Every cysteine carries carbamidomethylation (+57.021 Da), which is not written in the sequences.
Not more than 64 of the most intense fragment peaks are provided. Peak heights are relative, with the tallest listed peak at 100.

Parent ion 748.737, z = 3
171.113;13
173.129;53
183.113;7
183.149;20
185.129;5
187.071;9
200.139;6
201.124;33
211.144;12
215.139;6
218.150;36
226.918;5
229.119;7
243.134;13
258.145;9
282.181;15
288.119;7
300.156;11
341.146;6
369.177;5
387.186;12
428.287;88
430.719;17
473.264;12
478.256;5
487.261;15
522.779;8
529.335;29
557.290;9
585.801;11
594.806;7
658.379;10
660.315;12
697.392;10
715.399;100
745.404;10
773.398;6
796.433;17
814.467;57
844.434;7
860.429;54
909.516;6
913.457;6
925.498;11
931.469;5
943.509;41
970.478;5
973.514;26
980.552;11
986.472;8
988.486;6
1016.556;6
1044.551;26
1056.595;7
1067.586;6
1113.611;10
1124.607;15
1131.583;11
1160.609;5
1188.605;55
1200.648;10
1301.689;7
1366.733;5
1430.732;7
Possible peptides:
1. TVM[+15.9949]GRIAN[+0.9840]LASGLEVGETPIAK | 99%
Formula: C96H166N26O33S
Monoisotopic mass: 2243.1831 Da
Share of listed intensity explained: 92%
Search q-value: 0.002
Protein match: Sodium/potassium-transporting ATPase subunit alpha (A4LAB2)
Location: 270-291
Observed mass: 2243.189 Da
Annotated peaks: 171.113: internal GL | 173.129: a(2) | 183.113: b(2)-H2O | 183.149: internal PI-CO | 185.129: internal IA | 187.071: internal AN[+0.9840] | 200.139: y(2)-H2O | 201.124: b(2) | 211.144: internal PI | 215.139: internal LE-CO | 218.150: y(2) | 229.119: internal N[+0.9840]L | 243.134: internal LE | 258.145: internal SGL | 282.181: internal PIA | 288.119: internal GET | 300.156: internal IAN[+0.9840] | 387.186: internal N[+0.9840]LAS | 428.287: y(4) | 430.719: b(8) 2+ | 478.256: b(9)-H2O 2+ | 487.261: b(9) 2+ | 522.779: b(10) 2+ | 529.335: y(5) | 557.290: b(11)-H2O 2+ | 585.801: b(12)-H2O 2+ | 594.806: b(12) 2+ | 658.379: y(6) | 697.392: y(7)-H2O | 715.399: y(7) | 745.404: b(7) | 796.433: b(8)-CH4SO | 814.467: y(8) | 860.429: b(8) | 909.516: b(9)-CH4SO | 925.498: y(9)-H2O | 943.509: y(9) | 973.514: b(9) | 980.552: b(10)-CH4SO | 1016.556: a(10) | 1044.551: b(10) | 1056.595: y(10) | 1067.586: b(11)-CH4SO | 1113.611: y(11) | 1124.607: b(12)-CH4SO | 1131.583: b(11) | 1160.609: a(12) | 1188.605: b(12) | 1200.648: y(12) | 1301.689: b(13) | 1366.733: b(14)-CH4SO | 1430.732: b(14)

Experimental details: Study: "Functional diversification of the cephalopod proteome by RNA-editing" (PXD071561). organism=Doryteuthis pealeii. The digestion used trypsin. Instrument used: Orbitrap Exploris 480. Fragmentation used: HCD.